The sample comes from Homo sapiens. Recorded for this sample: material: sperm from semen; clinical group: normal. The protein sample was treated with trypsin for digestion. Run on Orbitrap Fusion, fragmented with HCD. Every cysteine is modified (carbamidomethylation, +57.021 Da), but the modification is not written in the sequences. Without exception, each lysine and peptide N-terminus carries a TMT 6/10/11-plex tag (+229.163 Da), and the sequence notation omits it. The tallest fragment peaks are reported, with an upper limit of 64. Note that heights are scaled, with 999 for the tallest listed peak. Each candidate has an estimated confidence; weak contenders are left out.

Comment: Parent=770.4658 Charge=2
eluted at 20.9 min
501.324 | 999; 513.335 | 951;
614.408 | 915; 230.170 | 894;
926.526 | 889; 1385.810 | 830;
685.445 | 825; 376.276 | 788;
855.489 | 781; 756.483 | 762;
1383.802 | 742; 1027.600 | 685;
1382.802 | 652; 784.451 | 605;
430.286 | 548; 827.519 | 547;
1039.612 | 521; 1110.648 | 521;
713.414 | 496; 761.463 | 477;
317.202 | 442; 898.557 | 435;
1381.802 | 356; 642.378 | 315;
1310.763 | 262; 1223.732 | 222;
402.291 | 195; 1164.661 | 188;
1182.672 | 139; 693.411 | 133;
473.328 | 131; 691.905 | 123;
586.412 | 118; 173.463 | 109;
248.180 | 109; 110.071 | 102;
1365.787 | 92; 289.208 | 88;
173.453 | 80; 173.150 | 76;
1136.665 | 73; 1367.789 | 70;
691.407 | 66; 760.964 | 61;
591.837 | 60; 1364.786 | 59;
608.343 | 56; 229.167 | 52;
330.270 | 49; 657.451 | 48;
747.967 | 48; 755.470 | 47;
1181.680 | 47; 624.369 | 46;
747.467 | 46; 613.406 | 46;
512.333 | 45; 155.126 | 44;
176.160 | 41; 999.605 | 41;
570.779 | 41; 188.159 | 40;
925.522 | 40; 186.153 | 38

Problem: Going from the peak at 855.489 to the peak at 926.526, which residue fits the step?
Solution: Between the peaks lies a gap of 71.037, matching alanine (A), for which the residue mass is 71.037.

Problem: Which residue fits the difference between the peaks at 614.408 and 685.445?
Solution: Spacing 71.037 -> alanine (A), residue mass 71.037.

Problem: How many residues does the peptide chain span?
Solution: Length: 11 residues.

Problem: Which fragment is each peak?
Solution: 376.28 -> y1, 513.34 -> y2, 642.38 -> y3, 713.41 -> y4, 784.45 -> y5, 855.49 -> y6, 926.53 -> y7, 1039.61 -> y8, 1110.65 -> y9, 1223.73 -> y10, 317.20 -> b1, 430.29 -> b2, 501.32 -> b3, 614.41 -> b4, 685.45 -> b5, 756.48 -> b6, 827.52 -> b7, 898.56 -> b8, 1027.60 -> b9, 1164.66 -> b10, 624.37 -> y3-18, 289.21 -> a1, 402.29 -> a2, 473.33 -> a3, 586.41 -> a4, 657.45 -> a5, 999.61 -> a9, 1136.67 -> a10, 761.46 -> p-18^2+, 110.07 -> H immonium, 230.17 -> whole tag

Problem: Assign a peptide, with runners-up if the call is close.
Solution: SLALAAAAEHK 99%

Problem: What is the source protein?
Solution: Sperm equatorial segment protein 1 (SPESP1, Q6UW49), residues 264 to 274.